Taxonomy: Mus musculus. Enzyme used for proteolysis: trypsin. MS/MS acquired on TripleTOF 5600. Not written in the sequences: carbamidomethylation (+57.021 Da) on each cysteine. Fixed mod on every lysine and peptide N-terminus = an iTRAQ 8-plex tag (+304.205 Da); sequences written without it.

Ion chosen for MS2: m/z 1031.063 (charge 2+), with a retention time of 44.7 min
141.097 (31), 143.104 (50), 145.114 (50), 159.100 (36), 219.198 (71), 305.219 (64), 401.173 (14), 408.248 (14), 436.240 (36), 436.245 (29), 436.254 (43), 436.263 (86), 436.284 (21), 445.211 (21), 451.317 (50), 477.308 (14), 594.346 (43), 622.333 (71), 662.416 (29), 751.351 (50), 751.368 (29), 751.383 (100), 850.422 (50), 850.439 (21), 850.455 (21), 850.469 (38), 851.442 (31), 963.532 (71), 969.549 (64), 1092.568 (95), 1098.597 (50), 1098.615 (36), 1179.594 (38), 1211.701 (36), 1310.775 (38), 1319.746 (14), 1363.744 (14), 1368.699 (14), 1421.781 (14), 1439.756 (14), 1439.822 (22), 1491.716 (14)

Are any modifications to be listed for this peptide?
None.

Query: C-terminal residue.
K = lysine.

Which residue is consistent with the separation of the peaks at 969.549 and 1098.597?
Difference 129.048, in line with glutamate (E) (residue mass 129.043).

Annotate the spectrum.
451.32 = y1, 969.55 = y6, 1098.60 = y7, 1211.70 = y8, 436.25 = b1, 622.33 = b2, 751.37 = b3, 850.44 = b4, 963.53 = b5, 1092.57 = b6, 1179.59 = b7, 662.42 = y3-H2O, 1421.78 = y10-H2O, 1491.72 = b10-H2O, 594.35 = a2

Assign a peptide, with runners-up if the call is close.
* MWEVLESTTQTK [secure]

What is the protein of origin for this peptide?
Spectrin beta chain, non-erythrocytic 1 (Sptbn1, Q62261), residues 1361 to 1372.

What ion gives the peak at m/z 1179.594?
That's b7 at m/z 1179.594, in other words the first 7 residues (MWEVLES), charge 1+.

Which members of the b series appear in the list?
b1, b2, b3, b4, b5, b6 and b7.

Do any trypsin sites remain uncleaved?
None.